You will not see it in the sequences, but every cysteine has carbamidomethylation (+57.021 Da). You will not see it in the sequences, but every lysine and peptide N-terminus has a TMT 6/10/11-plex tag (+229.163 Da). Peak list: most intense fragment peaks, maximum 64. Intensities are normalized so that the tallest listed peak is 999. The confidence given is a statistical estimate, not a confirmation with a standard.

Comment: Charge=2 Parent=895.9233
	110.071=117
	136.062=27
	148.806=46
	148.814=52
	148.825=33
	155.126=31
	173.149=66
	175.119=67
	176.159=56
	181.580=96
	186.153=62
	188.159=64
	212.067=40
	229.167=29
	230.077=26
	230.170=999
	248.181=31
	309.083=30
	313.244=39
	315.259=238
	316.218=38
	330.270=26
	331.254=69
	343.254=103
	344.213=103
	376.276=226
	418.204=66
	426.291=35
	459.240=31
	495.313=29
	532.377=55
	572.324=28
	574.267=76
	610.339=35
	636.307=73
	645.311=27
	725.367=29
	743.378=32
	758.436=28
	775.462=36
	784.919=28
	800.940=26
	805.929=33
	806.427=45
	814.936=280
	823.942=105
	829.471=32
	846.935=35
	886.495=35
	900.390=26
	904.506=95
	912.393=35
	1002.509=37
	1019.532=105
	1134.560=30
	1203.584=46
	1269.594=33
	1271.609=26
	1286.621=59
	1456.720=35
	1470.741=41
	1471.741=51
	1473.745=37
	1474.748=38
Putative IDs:
1) IM(ox)S(ph)DDENERK | 0.99
Modified residues: oxidation on M2 and phosphorylation on S3; Elemental formula: C64[13C]8H122N17[15N]2O29PS; Precursor error: -0.2 ppm; Protein: Phosphoinositide phospholipase C (PF3D7_1013500, Q8IJR0); Precursor neutral mass: 1789.832 Da; Stretches of unproven order: M2-S3, N7-E8
Fragment ions:
| m/z | ion |
|---|---|
| 230.170 | whole tag |
| 315.259 | a1 |
| 343.254 | b1 |
| 376.276 | y1 |
| 426.291 | b2-CH4SO |
| 532.377 | y2 |
| 758.436 | y4-NH3 |
| 775.462 | y4 |
| 846.935 | precursor-H3PO4++ |
| 886.495 | y5-H2O |
| 904.506 | y5 |
| 1002.509 | y6-NH3 |
| 1019.532 | y6 |
| 1134.560 | y7 |
| 1203.584 | y8-H3PO4 |

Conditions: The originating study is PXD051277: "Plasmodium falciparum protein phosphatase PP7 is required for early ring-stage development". Organism: Plasmodium falciparum 3D7. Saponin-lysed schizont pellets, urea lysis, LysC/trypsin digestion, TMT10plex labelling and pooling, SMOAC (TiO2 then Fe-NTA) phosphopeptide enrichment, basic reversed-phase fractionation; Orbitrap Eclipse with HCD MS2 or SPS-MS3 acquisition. Experimental condition: strain: 3D7 DiCre PP7-HA:loxP; material: schizonts (saponin-lysed parasite pellet); medium: RPMI 1640 with Albumax II in human erythrocytes; extract: SMOAC phosphopeptide enrichment, basic reversed-phase fractionation; tmt channels: vehicle (DMSO) vs rapamycin-induced PP7 disruption, 5 each; fraction: fraction 4. Digestion: trypsin. Acquired on Orbitrap Eclipse with HCD.